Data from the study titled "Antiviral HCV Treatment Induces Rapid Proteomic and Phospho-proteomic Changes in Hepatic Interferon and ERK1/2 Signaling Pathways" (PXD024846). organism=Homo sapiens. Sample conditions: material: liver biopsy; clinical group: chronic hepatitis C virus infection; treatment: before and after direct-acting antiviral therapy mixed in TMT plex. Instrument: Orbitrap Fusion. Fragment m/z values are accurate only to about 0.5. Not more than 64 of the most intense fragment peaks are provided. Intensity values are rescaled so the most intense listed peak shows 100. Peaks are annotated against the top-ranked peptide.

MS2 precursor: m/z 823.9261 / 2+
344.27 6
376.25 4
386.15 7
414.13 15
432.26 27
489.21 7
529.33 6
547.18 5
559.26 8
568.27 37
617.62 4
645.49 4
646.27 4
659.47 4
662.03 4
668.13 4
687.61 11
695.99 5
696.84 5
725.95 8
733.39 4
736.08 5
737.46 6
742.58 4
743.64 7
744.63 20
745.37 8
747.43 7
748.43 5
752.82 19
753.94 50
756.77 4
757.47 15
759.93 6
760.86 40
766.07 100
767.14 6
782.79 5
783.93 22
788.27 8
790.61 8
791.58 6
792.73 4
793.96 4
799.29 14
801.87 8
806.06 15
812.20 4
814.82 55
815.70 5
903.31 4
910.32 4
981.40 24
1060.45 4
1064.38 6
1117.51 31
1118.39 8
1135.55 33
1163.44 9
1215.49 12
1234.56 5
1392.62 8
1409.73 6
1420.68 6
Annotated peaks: 432.26 y4, 547.18 y5, 646.27 y6, 747.43 y7, 910.32 y8, 981.40 y9, 386.15 b1, 737.46 b4, 1215.49 b8, 414.13 y4-H2O, 529.33 y5-H2O, 1064.38 y10-H3PO4, 1163.44 y11-H3PO4, 568.27 b3-H3PO4, 903.31 b6-H3PO4, 1117.51 b8-H3PO4, 559.26 b8-H3PO4^2, 659.47 b10-H3PO4^2, 814.82 prec-H2O^2, 1118.39 b8-H3PO4 M+1
Top candidate: [+229.1629]-RVT[+79.9663]AYTVDVTGR
Chance of being right: 99%
Modifications: a TMT 6/10/11-plex tag on the N-terminus and phosphorylation on T3
Elemental formula: C65[13C]4H117N19[15N]O24P
Calculated mass: 1645.8392 Da
Mass error: -0.9 ppm
Cleavages seen: 7 of 11
Taxon: Homo sapiens
Order not shown by the fragments: V2-T3, V9-R12